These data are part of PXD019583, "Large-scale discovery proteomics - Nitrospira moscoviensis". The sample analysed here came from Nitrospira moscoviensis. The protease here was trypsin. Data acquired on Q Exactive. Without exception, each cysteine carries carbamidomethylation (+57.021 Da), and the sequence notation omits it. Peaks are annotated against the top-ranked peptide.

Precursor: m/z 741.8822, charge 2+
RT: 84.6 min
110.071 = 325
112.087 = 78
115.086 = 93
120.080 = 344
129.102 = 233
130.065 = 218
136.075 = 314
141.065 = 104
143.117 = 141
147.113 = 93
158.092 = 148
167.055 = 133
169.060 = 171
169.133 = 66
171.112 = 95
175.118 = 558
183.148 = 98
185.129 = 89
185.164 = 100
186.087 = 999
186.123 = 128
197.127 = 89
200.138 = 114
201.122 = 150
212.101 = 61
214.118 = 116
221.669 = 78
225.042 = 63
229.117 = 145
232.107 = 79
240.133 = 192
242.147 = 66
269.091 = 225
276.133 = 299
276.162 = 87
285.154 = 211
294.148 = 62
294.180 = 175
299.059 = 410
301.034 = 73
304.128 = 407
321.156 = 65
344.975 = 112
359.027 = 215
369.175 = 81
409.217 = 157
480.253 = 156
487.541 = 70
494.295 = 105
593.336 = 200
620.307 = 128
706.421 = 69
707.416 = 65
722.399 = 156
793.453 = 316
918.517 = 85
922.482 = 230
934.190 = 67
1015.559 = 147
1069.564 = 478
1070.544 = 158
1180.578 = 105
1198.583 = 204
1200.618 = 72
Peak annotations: 175.118 y1 +R, 409.217 y3 +AY, 480.253 y4 +A, 593.336 y5 +I, 706.421 y6 +L, 793.453 y7 +S, 1069.564 y9 +FE, 186.087 b2 +AN, 285.154 b3 +V, 321.156 y2-17, 169.060 b2-17, 158.092 a2, 185.129 int(IA), 186.123 int(NV-28), 201.122 int(SL), 214.118 int(NV), 229.117 int(VE), 112.087 imm R-17, 120.080 imm F, 136.075 imm Y
Proposed sequence: ANVEFESLIAAYR
Probability: 99%
Modifications: none
Calculated mass: 1481.7514 Da
Precursor error: -1.1 ppm
Organism: Nitrospira moscoviensis
Residues the ladder does not order: A1-N2, F5-E6, A11-Y12